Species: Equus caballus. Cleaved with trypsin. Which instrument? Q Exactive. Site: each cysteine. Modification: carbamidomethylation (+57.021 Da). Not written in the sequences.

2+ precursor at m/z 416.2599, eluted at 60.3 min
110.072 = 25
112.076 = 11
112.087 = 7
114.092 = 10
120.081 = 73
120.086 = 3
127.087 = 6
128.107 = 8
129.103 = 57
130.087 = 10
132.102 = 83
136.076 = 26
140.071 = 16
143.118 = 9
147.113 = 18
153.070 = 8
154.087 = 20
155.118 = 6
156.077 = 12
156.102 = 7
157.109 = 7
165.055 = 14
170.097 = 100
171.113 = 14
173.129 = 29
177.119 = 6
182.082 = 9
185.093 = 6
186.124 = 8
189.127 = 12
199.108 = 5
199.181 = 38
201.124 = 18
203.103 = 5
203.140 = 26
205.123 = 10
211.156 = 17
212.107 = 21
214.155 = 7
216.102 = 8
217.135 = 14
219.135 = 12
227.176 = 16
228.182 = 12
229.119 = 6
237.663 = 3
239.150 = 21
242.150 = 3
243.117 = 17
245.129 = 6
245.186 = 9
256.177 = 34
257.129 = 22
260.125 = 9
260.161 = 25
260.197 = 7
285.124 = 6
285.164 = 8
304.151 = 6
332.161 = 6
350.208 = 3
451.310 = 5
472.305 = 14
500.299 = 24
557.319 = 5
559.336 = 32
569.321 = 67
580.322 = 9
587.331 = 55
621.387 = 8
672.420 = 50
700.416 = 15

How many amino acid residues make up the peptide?
Number of residues: 7.

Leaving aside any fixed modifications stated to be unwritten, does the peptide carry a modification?
None.

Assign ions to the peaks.
- y1 +L, 132.102
- y2 +L, 245.186
- b2 +RV, 256.177
- b4 +PF, 500.299
- b5 +S, 587.331
- b6 +L, 700.416
- y1-H2O, 114.092
- y2-H2O, 227.176
- b2-NH3, 239.150
- b5-H2O, 569.321
- b5-H2O 2+, 285.164
- a2, 228.182
- a4, 472.305
- a5, 559.336
- a6, 672.420
- int. PFS, 332.161
- immonium R-NH3, 112.087
- immonium F, 120.081

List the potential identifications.
RVPFSLL [0.90]

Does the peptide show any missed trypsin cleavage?
1 skipped, after R1.

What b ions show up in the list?
b2, b4, b5 and b6.

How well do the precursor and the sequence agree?
Compared with the calculated m/z (416.2580), the error amounts to +4.6 ppm.